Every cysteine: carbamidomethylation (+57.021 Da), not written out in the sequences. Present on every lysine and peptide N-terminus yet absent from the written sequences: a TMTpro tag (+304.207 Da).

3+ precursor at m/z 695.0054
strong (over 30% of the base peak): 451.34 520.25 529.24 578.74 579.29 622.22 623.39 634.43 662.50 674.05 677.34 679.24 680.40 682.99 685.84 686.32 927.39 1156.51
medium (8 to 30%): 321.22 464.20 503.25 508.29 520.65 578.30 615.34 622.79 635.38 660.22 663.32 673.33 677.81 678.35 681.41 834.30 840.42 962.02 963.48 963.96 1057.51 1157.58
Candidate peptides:
* GGEFGM(+15.99)SAVSCGN(+0.98)GK (confidence 98%)
PTMs: oxidation on M6 and deamidation on N13 | Calculated mass: 2082.0007 Da | Explained intensity: 51% | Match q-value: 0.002 | Protein: Interferon regulatory factor 4 (IRF4, Q15306) | Stretches of unproven order: G1-A8
Annotation: 451.34 = y1, 464.20 = y6^2, 508.29 = y2, 520.25 = a3 or b8-H2O^2, 529.24 = b8^2, 578.74 = b9^2, 622.22 = b10^2, 623.39 = y3, 677.34 = b4-H2O, 680.40 = y4, 681.41 = y4 13C, 840.42 = y5, 927.39 = y6, 1057.51 = b8, 1156.51 = b9, 1157.58 = b9 13C

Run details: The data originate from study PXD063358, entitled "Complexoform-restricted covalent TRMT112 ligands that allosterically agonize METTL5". The sample derives from Homo sapiens. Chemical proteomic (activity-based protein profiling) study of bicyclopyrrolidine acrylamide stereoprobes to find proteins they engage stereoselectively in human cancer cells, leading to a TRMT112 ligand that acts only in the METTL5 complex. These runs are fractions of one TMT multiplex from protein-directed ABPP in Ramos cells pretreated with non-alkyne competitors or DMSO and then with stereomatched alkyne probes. Experimental condition: strain: Ramos; material: cells; extract: streptavidin enrichment of probe-labelled proteins (protein-directed ABPP); method: TMT multiplex, MS3, Orbitrap; multiplexed conditions: DMSO or competitors FWG-1A, FWG-1B, FWG-2A, FWG-2B (50 µM, 3 h) followed by alkyne probes FWG-3A, FWG-3B, FWG-4A, FWG-4B (10 µM, 1 h); fraction: 06. The proteins underwent trypsin digestion. Ion dissociation was performed by CID. MS2 resolution: low (0.5 m/z tolerance).